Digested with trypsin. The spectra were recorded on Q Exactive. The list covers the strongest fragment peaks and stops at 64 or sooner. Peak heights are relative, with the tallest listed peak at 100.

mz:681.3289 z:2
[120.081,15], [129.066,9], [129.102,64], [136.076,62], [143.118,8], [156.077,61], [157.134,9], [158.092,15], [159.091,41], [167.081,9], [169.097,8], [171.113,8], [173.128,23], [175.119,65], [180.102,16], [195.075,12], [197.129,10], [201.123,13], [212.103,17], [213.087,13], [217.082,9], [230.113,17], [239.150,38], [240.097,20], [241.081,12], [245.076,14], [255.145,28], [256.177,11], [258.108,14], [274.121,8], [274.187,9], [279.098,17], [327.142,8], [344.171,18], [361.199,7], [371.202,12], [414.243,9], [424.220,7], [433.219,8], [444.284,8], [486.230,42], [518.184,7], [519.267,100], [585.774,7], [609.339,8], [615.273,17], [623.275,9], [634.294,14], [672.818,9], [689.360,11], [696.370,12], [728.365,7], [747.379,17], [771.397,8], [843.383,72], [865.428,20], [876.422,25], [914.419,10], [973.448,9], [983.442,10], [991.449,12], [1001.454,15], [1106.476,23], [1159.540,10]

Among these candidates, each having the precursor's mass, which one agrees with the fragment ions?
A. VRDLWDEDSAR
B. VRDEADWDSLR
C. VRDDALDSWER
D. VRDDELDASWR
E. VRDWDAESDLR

Option: D; peptide: VRDDELDASWR. How many b and y ions does each candidate match? 6 for A, 5 for B, 7 for C, 15 for D and 5 for E.

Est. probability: 0.99
Annotated peaks:
175.12  y1
361.20  y2
519.27  y4
634.29  y5
747.38  y6
876.42  y7
991.45  y8
1106.48  y9
256.18  b2
371.20  b3
486.23  b4
615.27  b5
843.38  b7
914.42  b8
1001.45  b9
158.09  y1-NH3
344.17  y2-NH3
623.28  y10-NH3 2+
239.15  b2-NH3
983.44  b9-H2O
672.82  prec-NH3 2+
217.08  DE-CO internal
245.08  DE internal
274.12  SW internal
159.09  W immonium